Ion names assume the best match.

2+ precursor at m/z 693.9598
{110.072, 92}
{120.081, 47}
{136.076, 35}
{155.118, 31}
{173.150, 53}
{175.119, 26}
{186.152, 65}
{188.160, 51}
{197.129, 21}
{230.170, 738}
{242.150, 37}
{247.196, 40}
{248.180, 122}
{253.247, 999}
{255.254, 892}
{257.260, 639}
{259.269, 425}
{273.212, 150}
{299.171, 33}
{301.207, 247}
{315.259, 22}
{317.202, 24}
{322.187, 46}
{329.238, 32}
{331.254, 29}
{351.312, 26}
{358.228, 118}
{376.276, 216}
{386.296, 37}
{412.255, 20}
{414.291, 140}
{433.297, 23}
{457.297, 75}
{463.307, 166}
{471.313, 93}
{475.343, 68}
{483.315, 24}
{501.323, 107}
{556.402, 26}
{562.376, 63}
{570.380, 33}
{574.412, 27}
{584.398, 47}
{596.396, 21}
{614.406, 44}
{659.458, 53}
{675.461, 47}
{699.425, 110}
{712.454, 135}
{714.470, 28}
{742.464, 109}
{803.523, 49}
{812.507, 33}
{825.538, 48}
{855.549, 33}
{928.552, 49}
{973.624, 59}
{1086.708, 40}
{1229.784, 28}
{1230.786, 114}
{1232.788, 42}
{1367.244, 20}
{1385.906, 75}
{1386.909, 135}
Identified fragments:
m/z 230.17: whole tag
m/z 273.21: a1
m/z 301.21: b1
m/z 376.28: y1
m/z 386.30: a2
m/z 414.29: b2
m/z 463.31: y2
m/z 471.31: b3
m/z 556.40: a4
m/z 584.40: b4
m/z 803.52: y5
m/z 973.62: y7
m/z 1086.71: y8
m/z 1386.91: prec
Candidates, best first:
  [TMT6plex]-ALGIINLSK[TMT6plex] [99%]
Modified residues: a TMT 6/10/11-plex tag on the N-terminus and a TMT 6/10/11-plex tag on K9
Theoretical neutral mass: 1385.9012 Da
Mass error: +2.8 ppm
Explained intensity: 29%
Source protein: Reverse transcriptase RNase H-like domain-containing protein (KIW84_051801, A0A9D4WQE5)
Position in protein: 178-186
Organism: Pisum sativum
Measured neutral mass: 1385.905 Da
Residues the ladder does not order: I5-L7

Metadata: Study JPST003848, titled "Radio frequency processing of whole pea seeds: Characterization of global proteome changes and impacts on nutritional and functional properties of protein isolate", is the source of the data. Source organism: Lathyrus oleraceus subsp. oleraceus. Recorded for this sample: material: seed protein isolate. Digestion enzyme: trypsin. These spectra were measured on Q Exactive.